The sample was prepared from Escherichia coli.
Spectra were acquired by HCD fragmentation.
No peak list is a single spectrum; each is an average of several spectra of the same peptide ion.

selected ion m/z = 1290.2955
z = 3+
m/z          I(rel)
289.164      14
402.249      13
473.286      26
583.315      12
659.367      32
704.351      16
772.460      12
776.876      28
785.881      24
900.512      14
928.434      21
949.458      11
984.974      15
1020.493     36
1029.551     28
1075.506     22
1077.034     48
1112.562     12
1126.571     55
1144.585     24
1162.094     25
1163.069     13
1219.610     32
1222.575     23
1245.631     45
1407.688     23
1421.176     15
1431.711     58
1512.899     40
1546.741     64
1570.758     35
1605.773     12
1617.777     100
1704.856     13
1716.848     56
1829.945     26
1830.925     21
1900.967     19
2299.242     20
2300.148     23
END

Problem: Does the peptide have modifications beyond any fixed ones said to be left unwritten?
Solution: No.

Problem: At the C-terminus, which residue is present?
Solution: Residue: arginine (R).

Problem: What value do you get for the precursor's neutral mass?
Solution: 3867.865 Da = 3 × (m/z − 1.00728).

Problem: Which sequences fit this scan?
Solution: DGAYVREHFFGKYPETAALVADWTDEQIWALNR [99%]

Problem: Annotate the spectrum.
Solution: y2 = 289.164, y3 = 402.249, y4 = 473.286, y5 = 659.367, y6 = 772.460, y7 = 900.512, y8 = 1029.551, y9 = 1144.585, y10 = 1245.631, y11 = 1431.711, y12 = 1546.741, y13 = 1617.777, y14 = 1716.848, y15 = 1829.945, y16 = 1900.967, b8 = 928.434, b9 = 1075.506, b10 = 1222.575, b12 = 1407.688, b12++ = 704.351, b13 = 1570.758, b13++ = 785.881, b16++ = 949.458, b17++ = 984.974, b18++ = 1020.493, b19++ = 1077.034, b20++ = 1126.571, b21++ = 1162.094, b22++ = 1219.610, b28++ = 1605.773, b13-H2O++ = 776.876, internal PETAAL = 583.315, y15 13C = 1830.925

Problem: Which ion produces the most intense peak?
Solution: m/z 1617.777 is y13: the last 13 residues (ADWTDEQIWALNR), charge 1+.

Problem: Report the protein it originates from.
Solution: Pyruvate dehydrogenase E1 component (aceE, P0AFG8), residues 330 to 362.

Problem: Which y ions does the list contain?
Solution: y2, y3, y4, y5, y6, y7, y8, y9, y10, y11, y12, y13, y14, y15 and y16.

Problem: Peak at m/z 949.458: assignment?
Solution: The ion at m/z 949.458 is b16++, corresponding to the first 16 residues (DGAYVREHFFGKYPET), charge 2+.